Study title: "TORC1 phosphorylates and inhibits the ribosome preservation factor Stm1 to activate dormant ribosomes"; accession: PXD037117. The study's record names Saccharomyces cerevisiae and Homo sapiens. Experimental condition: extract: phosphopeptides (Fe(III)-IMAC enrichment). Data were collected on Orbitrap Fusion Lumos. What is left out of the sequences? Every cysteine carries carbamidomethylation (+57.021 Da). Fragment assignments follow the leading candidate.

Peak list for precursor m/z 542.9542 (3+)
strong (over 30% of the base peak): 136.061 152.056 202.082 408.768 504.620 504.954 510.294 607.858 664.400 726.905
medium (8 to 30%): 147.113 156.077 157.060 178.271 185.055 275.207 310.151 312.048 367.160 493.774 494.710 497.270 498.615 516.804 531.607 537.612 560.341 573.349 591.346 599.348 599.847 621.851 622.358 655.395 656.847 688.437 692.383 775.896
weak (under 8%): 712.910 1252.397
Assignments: 664.400 (y12-H3PO4^2), 202.082 (b2), 607.858 (y11-H3PO4^2), 408.768 (y7^2), 510.294 (p-H3PO4^3), 560.341 (y5), 275.207 (y2), 573.349 (y10^2), 516.804 (y9^2), 147.113 (y1), 185.055 (b2-NH3), 656.847 (y11^2), 688.437 (y6), 497.270 (b5-H3PO4)
Top candidate: SNLS(ph)LTDKKGVEKK [confident, 99%]
PTMs: phosphorylation on S4
Monoisotopic mass: 1625.8390 Da
Error: +1.1 ppm
Explained intensity: 46%
Bond coverage: 9 of 13
Neutral mass: 1625.841 Da
Residues the ladder does not order: S1-N2, T6-D7, G10-E12